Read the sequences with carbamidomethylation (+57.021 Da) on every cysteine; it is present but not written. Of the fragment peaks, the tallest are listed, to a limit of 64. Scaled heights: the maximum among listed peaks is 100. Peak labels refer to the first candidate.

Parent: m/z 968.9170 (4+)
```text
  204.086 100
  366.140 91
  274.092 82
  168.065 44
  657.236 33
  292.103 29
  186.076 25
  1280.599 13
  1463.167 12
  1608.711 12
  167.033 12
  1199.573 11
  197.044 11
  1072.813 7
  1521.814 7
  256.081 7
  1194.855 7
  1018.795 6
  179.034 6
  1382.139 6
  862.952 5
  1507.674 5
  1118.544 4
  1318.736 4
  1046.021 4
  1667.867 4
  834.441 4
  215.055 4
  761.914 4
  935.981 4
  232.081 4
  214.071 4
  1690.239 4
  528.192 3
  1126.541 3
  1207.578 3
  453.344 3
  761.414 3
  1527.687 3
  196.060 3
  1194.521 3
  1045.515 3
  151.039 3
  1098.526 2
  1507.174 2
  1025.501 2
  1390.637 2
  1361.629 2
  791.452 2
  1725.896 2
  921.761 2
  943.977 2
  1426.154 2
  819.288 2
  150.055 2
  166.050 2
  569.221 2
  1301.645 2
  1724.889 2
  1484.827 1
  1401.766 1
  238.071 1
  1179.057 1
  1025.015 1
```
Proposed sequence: no reliable match
Neutral mass: 3871.639 Da

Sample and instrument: This one is from Homo sapiens. The sample: material: ascites; extract: anti-MSLN affinity-purified shed MSLN, trypsin digest; fraction: fraction 4. The proteins had been digested by trypsin. Instrument for these spectra: Orbitrap Fusion.